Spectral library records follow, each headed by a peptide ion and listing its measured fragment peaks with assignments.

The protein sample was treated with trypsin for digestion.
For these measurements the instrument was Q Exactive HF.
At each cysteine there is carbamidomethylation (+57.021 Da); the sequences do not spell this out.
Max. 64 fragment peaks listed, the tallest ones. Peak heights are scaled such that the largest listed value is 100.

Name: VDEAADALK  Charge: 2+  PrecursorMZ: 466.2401
70.062/2
70.066/40
72.081/100 "imm V"
74.061/2
84.045/6 "imm E-H2O"
84.081/9 "imm K-NH3"
86.097/52 "imm L/I"
87.056/2
101.071/6
102.055/8 "imm E"
106.453/2
110.071/4
120.081/10
129.066/2
129.102/17 "y1-H2O"
130.086/7 "y1-NH3"
133.061/2
136.076/10
143.118/5
144.080/4
147.112/13 "y1"
157.133/4
158.092/2
159.075/2 "internal AD-CO"
169.097/10
169.133/22
173.091/2
173.128/2
175.119/12
185.165/8
187.071/2 "internal AD"
187.107/15 "a2"
197.128/14
201.122/2
215.103/12 "b2"
215.139/7
217.082/2 "internal DE-CO"
223.107/4
245.076/5 "internal DE"
258.107/5 "internal AAD"
260.196/5 "y2"
262.150/4
306.158/5
312.155/2
316.111/4 "internal DEA"
325.187/2
331.232/6 "y3"
353.182/3
369.136/2
390.209/2
417.193/16
446.258/2 "y4"
517.296/5 "y5"
522.234/7
573.221/2
588.330/5 "y6"
637.260/18
688.375/2
690.347/2
717.371/6 "y7"
719.362/4
736.332/13
832.401/4 "y8"
833.386/4
Match probability: 0.99